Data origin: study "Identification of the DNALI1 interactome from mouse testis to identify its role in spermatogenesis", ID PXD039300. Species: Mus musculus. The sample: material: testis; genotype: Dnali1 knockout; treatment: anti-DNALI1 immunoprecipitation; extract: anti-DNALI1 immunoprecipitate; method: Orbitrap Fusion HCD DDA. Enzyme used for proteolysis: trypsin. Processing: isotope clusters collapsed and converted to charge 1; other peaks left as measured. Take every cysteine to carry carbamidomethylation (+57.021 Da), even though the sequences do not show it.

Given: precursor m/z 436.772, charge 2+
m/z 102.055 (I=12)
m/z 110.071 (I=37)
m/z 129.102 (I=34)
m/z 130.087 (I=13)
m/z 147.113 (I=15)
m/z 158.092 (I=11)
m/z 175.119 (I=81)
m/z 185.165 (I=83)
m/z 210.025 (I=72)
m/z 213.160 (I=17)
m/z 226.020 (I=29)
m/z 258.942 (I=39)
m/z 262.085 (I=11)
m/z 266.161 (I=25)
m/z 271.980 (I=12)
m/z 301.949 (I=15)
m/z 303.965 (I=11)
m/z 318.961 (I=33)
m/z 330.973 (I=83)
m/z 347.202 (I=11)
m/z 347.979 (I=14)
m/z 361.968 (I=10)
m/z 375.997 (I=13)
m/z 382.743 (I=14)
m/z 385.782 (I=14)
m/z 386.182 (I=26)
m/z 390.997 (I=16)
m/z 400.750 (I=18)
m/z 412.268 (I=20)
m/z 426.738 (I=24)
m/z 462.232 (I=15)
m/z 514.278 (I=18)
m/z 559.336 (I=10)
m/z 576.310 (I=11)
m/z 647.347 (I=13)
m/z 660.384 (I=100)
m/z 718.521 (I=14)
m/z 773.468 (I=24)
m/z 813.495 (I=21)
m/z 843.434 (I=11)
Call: VITFHKK
Confidence: firm
Other possibilities: n/a
Modifications: none | Share of listed intensity explained: 38% | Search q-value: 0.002 | Protein match: Heat shock 70 kDa protein 4L (Hspa4l, P48722) | Order not fixed by the main ion series: H5-K6
Ion assignments:
  110.071 Imm-H
  129.102 y1-H2O
  130.087 y1-NH3
  147.113 y1
  185.165 a2
  213.160 b2
  386.182 int. TFH
  412.268 y3
  514.278 int. TFHK
  559.336 y4
  660.384 y5
  773.468 y6